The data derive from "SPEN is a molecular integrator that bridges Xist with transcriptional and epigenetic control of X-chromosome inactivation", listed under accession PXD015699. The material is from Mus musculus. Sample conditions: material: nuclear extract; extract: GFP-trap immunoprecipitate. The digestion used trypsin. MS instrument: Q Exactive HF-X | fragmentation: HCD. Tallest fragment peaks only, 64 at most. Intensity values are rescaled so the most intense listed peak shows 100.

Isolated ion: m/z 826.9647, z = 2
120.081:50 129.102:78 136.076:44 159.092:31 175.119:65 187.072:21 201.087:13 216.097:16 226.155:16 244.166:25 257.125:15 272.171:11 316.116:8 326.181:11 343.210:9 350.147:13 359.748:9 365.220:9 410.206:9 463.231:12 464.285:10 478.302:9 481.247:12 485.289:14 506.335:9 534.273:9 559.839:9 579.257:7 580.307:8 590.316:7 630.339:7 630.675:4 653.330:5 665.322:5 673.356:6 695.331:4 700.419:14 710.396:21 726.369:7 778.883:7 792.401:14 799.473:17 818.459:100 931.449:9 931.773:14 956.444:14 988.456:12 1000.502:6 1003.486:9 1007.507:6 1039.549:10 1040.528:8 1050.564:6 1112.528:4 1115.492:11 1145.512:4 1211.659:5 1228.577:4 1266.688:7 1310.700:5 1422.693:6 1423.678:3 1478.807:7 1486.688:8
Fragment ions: y1 +R at 175.119; y3 +PA at 343.210; y6 +PFL at 700.419; y8²⁺ +AR at 464.285; b3 +QGA at 257.125; b8 at 726.369; b11 +ARP at 1050.564; b13 +FL at 1310.700; b15 +PA at 1478.807; y3-NH3 at 326.181; y9-NH3 at 1039.549; y12-NH3 at 1266.688; b5-NH3 at 410.206; b6-NH3 at 481.247; b7-NH3 at 580.307; b12-H2O²⁺ at 590.316; parent-NH3²⁺ at 818.459; imm. F at 120.081
Peptide call: QGALGAVEARPFLPAR
Confidence: 90%
Mass error: -0.6 ppm | Explained intensity: 38% | Stretches of unproven order: Q1-A3, L4-E8, A9-R10, F12-L13, P14-A15